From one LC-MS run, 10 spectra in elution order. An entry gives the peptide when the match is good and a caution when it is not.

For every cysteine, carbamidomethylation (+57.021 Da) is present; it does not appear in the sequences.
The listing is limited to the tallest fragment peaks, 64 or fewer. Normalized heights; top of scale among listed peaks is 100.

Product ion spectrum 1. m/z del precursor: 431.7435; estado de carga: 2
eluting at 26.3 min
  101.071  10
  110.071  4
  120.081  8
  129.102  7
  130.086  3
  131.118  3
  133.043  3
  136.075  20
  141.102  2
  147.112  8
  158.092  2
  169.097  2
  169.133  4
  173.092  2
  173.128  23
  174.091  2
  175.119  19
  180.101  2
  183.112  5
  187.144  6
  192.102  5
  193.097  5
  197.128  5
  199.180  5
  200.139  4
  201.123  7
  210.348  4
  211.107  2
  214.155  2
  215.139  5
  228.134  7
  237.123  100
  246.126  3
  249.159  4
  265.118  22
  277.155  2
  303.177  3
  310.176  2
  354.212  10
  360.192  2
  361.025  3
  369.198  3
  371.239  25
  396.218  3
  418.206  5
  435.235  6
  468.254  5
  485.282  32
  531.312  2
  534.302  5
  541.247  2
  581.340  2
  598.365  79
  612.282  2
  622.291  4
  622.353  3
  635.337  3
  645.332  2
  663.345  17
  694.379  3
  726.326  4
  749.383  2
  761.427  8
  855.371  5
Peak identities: imm. Y at 136.075; y1-NH3 at 158.092; int. PV-CO at 169.133; y1 at 175.119; int. PV at 197.128; int. LN-CO at 200.139; int. LN at 228.134; a2 at 237.123; int. YL-CO at 249.159; b2 at 265.118; int. YL at 277.155; y3-NH3 at 354.212; b3-H2O at 360.192; y3 at 371.239; y4-NH3 at 468.254; y4 at 485.282; y5-NH3 at 581.340; y5 at 598.365; y6 at 761.427
Putative peptide: TYLNPVR
Confidence in the match: 99%
Explained intensity: 63%
Apparently also in the isolation window: LTIIENAGDGHR (3+, m/z 432.56): b2 at 215.139; y3 at 369.198; y5 at 541.247; y6 at 612.282; y7 at 726.326; y8 at 855.371

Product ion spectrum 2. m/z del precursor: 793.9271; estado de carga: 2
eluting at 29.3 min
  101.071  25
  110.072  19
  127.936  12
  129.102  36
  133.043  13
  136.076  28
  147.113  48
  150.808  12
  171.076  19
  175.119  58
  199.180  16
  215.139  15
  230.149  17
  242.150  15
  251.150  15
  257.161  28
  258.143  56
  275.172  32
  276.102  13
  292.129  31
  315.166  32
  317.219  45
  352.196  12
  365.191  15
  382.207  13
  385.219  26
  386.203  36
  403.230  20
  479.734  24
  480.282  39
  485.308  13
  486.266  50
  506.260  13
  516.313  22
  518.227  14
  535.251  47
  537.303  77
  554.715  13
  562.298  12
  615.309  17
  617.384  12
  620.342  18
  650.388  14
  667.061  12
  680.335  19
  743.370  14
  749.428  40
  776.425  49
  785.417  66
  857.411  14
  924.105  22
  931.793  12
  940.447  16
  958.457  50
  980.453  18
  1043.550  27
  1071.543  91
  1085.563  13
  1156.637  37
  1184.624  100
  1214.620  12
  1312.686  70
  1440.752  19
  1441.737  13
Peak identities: imm. Q at 101.071; y1-H2O at 129.102; y1 at 147.113; int. LT at 215.139; int. LQ at 242.150; y2-H2O at 257.161; y2-NH3 at 258.143; y2 at 275.172; y3-H2O at 385.219; y3-NH3 at 386.203; y3 at 403.230; b8++ at 479.734; b4 at 486.266; y4 at 516.313; b5 at 615.309; b6 at 743.370; precursor-NH3++ at 785.417; b7 at 857.411; b8-H2O at 940.447; b8 at 958.457; a9 at 1043.550; b9 at 1071.543; a10 at 1156.637; b10 at 1184.624; b11 at 1312.686; b12 at 1440.752
Putative peptide: RLTDEQNTLLQQK
Confidence in the match: 99%
Explained intensity: 53%

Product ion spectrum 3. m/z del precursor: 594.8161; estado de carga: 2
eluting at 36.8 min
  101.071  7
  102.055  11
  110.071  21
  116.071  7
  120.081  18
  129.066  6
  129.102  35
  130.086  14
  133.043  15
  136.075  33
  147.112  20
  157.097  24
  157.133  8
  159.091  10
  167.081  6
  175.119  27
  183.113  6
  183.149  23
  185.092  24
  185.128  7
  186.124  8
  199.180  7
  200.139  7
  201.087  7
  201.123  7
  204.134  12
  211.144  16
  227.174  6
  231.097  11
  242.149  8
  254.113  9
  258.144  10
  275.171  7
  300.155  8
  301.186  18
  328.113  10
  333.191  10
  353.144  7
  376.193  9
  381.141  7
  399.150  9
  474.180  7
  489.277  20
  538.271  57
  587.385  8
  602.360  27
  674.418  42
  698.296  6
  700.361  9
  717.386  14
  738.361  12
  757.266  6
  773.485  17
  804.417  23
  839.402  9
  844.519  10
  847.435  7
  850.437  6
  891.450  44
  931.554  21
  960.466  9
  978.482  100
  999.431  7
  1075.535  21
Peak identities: y1 at 175.119; a2 at 183.149; b2 at 211.144; y3 at 376.193; int. PSSSD at 474.180; y4 at 489.277; y10++ at 538.271; y5 at 602.360; y6 at 717.386; y7 at 804.417; y8 at 891.450; y9-H2O at 960.466; y9 at 978.482; y10 at 1075.535
Putative peptide: LPSSSDIINSR
Confidence in the match: 99%
Explained intensity: 40%

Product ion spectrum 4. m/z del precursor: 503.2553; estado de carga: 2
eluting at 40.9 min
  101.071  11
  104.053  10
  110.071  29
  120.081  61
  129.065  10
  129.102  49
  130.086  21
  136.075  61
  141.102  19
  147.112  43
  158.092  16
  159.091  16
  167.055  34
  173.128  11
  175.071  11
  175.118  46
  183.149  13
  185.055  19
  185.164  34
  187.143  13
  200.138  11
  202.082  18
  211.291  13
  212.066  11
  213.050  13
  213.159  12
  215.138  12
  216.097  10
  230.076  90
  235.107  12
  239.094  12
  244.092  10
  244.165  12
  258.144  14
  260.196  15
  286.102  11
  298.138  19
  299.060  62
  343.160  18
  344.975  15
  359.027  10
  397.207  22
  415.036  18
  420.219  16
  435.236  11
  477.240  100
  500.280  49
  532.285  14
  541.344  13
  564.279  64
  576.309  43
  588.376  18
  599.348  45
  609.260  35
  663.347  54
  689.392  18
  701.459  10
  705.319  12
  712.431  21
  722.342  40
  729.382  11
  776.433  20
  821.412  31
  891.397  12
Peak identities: imm. M at 104.053; y1-NH3 at 158.092; y1 at 175.118; a2 at 202.082; b2-H2O at 212.066; b2-NH3 at 213.050; b2 at 230.076; b3 at 343.160; y3 at 435.236; y4-CH4SO at 500.280; y4 at 564.279; y5-CH4SO at 599.348; y5 at 663.347; y6-CH4SO at 712.431; y6 at 776.433
Putative peptide: DNLVEM(+15.99)LR
Confidence in the match: 99%
Explained intensity: 30%
Apparently also in the isolation window: NEIHDIVLVGGSTR (3+, m/z 503.94): b2 at 244.092; y4 at 420.219; y5 at 477.240; y6 at 576.309; b5 at 609.260; y7 at 689.392; b6 at 722.342; b7 at 821.412

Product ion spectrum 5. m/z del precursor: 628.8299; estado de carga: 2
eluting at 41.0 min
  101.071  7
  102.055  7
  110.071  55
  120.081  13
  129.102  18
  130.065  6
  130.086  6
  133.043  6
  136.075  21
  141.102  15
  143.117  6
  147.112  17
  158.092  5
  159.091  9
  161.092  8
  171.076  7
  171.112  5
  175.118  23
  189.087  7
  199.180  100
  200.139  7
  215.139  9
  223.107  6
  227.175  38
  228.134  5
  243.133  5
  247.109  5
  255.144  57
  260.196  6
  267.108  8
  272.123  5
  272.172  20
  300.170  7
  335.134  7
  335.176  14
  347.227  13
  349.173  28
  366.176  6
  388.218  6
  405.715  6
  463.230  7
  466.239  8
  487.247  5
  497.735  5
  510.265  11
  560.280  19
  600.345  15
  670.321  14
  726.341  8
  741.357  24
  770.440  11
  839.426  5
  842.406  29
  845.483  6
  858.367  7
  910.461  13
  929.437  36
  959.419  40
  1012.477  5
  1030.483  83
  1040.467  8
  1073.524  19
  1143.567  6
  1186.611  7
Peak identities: y1-H2O at 129.102; y1-NH3 at 130.086; imm. C(cam) at 133.043; imm. Y at 136.075; y1 at 147.112; int. TS-CO at 161.092; int. TS-H2O at 171.076; int. TS at 189.087; a2 at 199.180; int. LT at 215.139; b2 at 227.175; y2 at 260.196; y3 at 347.227; y5 at 670.321; y6 at 741.357; y7 at 842.406; y8 at 929.437; y9-H2O at 1012.477; y9 at 1030.483; y10 at 1143.567
Putative peptide: LLTSTACYSLK
Confidence in the match: 99%
Explained intensity: 46%

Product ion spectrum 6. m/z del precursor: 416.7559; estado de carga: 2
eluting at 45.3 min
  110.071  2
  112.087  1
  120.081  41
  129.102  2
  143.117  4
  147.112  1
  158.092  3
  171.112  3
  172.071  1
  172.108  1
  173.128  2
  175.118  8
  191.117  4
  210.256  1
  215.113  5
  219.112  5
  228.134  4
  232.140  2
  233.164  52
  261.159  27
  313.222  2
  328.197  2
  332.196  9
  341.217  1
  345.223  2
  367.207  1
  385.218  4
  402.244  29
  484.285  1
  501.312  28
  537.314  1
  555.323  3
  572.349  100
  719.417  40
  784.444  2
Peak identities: imm. R-NH3 at 112.087; imm. F at 120.081; int. AV-CO at 143.117; y1-NH3 at 158.092; int. AV at 171.112; y1 at 175.118; int. FA-CO at 191.117; y2-NH3 at 215.113; int. FA at 219.112; int. AVG at 228.134; y2 at 232.140; a2 at 233.164; b2 at 261.159; y3-NH3 at 328.197; b3 at 332.196; int. AVGL at 341.217; y3 at 345.223; y4-NH3 at 385.218; y4 at 402.244; y5-NH3 at 484.285; y5 at 501.312; y6-NH3 at 555.323; y6 at 572.349; y7 at 719.417
Putative peptide: IFAVGLGR
Confidence in the match: 50%
Not ruled out: IFAVGIGR (prob. 50%)
The sequence fits with Ile and with Leu.

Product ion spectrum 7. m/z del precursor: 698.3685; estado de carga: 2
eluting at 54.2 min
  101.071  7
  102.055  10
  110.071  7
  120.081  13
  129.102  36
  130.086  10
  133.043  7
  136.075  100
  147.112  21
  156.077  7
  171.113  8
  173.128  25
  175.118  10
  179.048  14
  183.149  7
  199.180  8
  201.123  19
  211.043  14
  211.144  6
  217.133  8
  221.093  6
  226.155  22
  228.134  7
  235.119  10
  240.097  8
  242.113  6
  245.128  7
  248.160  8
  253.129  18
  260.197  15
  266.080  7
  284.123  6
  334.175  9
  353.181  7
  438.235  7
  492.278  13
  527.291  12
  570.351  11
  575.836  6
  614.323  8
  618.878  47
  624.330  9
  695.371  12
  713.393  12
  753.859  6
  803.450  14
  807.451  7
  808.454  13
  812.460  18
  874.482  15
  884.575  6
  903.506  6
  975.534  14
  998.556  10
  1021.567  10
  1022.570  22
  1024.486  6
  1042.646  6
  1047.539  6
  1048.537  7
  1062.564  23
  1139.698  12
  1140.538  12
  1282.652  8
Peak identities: imm. E at 102.055; y1-H2O at 129.102; y1-NH3 at 130.086; imm. Y at 136.075; y1 at 147.112; b2 at 171.113; y2 at 260.197; b3 at 334.175; y7 at 803.450; y8 at 874.482; y9 at 975.534; y10 at 1062.564; y12 at 1282.652
Putative peptide: LGYSTASDVIELK
Confidence in the match: 90%
Explained intensity: 34%

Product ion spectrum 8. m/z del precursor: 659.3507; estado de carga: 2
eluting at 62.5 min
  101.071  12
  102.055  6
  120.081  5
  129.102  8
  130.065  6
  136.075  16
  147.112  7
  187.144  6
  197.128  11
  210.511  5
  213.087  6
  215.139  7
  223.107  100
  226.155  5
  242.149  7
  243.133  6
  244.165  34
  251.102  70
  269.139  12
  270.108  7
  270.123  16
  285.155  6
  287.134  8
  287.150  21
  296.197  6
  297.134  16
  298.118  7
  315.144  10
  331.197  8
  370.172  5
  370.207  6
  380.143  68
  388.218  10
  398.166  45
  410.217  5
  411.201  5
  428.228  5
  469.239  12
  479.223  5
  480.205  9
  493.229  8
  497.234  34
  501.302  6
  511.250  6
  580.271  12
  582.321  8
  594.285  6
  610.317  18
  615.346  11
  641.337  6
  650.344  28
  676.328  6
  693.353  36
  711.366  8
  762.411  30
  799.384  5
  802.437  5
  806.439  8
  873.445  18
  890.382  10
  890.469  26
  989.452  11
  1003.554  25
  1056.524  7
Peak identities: a1 at 101.071; imm. F at 120.081; y1-H2O at 129.102; y1 at 147.112; y2-H2O at 226.155; y5-H2O++ at 242.149; y2 at 244.165; int. NLG at 285.155; a2 at 287.150; b2-H2O at 297.134; b2-NH3 at 298.118; b2 at 315.144; y3 at 331.197; y4-H2O at 370.207; y4 at 388.218; b3-H2O at 410.217; b3-NH3 at 411.201; b3 at 428.228; y5 at 501.302; y6 at 615.346; precursor-H2O++ at 650.344; y7 at 762.411; b6-H2O at 799.384; y8-NH3 at 873.445; y8 at 890.469; y9 at 1003.554; b9-H2O at 1056.524
Putative peptide: QWIQFNLGSPK
Confidence in the match: 99%
Explained intensity: 35%

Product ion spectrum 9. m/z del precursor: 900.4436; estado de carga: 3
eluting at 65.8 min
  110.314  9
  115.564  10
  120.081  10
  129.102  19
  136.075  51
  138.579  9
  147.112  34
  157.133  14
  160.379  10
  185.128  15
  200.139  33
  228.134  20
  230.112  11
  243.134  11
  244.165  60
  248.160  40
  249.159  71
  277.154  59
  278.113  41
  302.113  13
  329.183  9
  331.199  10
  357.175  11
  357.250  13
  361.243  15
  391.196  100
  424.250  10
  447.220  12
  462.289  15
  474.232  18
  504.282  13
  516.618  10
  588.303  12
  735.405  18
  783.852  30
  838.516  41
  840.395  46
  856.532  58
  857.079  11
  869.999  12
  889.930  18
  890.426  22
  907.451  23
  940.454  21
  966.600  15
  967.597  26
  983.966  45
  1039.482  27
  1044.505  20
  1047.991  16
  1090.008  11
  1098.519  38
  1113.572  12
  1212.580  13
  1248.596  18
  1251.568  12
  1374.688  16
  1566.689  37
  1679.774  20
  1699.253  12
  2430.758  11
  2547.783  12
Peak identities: imm. F at 120.081; y1-H2O at 129.102; imm. Y at 136.075; y1 at 147.112; int. NL-CO at 200.139; int. NL at 228.134; int. TQ at 230.112; y2 at 248.160; a2 at 249.159; b2 at 277.154; int. YN at 278.113; int. NLT at 329.183; y3 at 361.243; b3 at 391.196; y4 at 462.289; b4 at 504.282; b5-NH3 at 588.303; y6 at 735.405; y14++ at 783.852; y15++ at 840.395; y16++ at 889.930; y8-NH3 at 890.426; y8 at 907.451; y17++ at 940.454; y18++ at 983.966; y19-NH3++ at 1039.482; y9 at 1044.505; y19++ at 1047.991; y20-NH3++ at 1090.008; y20++ at 1098.519; y11 at 1248.596; y14 at 1566.689; y15 at 1679.774
Putative peptide: IYNLTQSTVLGCTGFHGDCLTLTK
Confidence in the match: 99%
Explained intensity: 66%

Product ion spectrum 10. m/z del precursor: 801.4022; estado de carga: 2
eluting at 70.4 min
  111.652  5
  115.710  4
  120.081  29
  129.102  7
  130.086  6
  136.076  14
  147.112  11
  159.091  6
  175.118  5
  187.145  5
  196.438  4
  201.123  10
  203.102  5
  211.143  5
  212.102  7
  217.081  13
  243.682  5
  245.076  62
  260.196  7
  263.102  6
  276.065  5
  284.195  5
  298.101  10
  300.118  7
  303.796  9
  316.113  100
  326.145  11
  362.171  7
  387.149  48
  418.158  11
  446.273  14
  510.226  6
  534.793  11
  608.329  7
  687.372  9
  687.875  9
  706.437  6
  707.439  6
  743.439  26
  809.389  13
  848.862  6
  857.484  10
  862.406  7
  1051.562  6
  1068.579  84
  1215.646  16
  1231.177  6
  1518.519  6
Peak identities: imm. F at 120.081; y1-H2O at 129.102; y1-NH3 at 130.086; y1 at 147.112; imm. W at 159.091; int. SL at 201.123; int. PN at 212.102; a2 at 217.081; b2 at 245.076; y2 at 260.196; b3-H2O at 298.101; b3 at 316.113; int. PNN at 326.145; b4 at 387.149; y3 at 446.273; int. PNNPS at 510.226; y9++ at 534.793; y10++ at 608.329; y6 at 743.439; y7 at 857.484; y9-NH3 at 1051.562; y9 at 1068.579; y10 at 1215.646
Putative peptide: DEAAFPNNPSLWLK
Confidence in the match: 99%
Explained intensity: 75%

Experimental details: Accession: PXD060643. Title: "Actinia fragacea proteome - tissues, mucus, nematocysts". The specimen is from Actinia fragacea. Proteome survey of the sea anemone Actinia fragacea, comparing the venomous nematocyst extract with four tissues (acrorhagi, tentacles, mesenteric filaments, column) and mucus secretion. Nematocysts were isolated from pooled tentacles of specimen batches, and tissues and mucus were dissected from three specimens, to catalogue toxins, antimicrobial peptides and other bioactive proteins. The sample: material: nematocysts; extract: SDT buffer protein extract, trypsin digest. Enzyme used for proteolysis: trypsin. Source instrument: Q Exactive HF.